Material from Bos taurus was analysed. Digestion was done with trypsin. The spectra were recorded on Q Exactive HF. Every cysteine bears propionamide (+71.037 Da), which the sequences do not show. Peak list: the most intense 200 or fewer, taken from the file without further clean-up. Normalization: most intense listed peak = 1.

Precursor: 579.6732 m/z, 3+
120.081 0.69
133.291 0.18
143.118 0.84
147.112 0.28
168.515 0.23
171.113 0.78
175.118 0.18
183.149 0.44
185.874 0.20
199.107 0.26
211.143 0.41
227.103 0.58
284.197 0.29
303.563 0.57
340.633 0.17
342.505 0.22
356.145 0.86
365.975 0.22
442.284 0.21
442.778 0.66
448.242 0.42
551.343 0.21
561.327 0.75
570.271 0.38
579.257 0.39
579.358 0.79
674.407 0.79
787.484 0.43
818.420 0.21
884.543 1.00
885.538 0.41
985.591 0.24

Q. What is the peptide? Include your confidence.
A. GLLPEELTPLILATQ(+0.98)K (0.95)

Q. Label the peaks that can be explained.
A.
143.118 → a2
147.112 → y1
171.113 → b2
183.149 → internal LP-28
199.107 → internal TP
211.143 → internal LP
227.103 → internal PE
284.197 → b3
356.145 → internal PEE
442.778 → y8(2+)
448.242 → y4
561.327 → y5
674.407 → y6
787.484 → y7
884.543 → y8
985.591 → y9